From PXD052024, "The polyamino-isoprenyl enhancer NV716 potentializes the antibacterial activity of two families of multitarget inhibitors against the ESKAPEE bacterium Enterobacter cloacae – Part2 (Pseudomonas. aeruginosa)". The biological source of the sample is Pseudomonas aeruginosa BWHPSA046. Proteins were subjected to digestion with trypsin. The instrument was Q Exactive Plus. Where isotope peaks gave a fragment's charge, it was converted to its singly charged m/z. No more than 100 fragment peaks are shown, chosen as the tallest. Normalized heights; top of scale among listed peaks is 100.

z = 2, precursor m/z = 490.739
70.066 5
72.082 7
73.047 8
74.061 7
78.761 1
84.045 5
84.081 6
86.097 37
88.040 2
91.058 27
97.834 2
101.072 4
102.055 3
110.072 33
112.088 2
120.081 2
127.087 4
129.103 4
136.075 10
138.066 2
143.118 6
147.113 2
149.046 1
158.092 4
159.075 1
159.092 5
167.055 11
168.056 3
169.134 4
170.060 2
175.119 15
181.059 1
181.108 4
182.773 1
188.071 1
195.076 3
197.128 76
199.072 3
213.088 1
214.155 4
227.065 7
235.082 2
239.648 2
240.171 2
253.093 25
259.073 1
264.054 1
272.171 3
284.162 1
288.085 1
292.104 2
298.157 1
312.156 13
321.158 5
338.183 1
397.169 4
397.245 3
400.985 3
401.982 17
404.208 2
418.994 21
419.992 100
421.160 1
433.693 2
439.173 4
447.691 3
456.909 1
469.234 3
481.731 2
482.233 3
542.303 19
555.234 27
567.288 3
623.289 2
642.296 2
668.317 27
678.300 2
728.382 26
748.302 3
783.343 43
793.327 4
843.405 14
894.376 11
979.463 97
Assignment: HDWPGNVR (confidence 98%)
Modified residues: none | Molecular formula: C43H61N15O12 | Monoisotopic mass: 979.4624 Da | Intensity explained: 20% | Backbone bonds with an ion: 4 of 7
Annotation: 70.066 (imm P) | 72.082 (imm V) | 88.040 (imm D) | 110.072 (imm H) | 112.088 (imm R-NH3) | 158.092 (y_1-NH3) | 159.092 (imm W) | 175.119 (y_1) | 235.082 (b_2-H2O) | 253.093 (b_2) | 421.160 (b_3-H2O) | 439.173 (b_3) | 481.731 (precursor-H2O²⁺) | 482.233 (precursor-H2O²⁺ isotope) | 542.303 (y_5) | 728.382 (y_6) | 843.405 (y_7)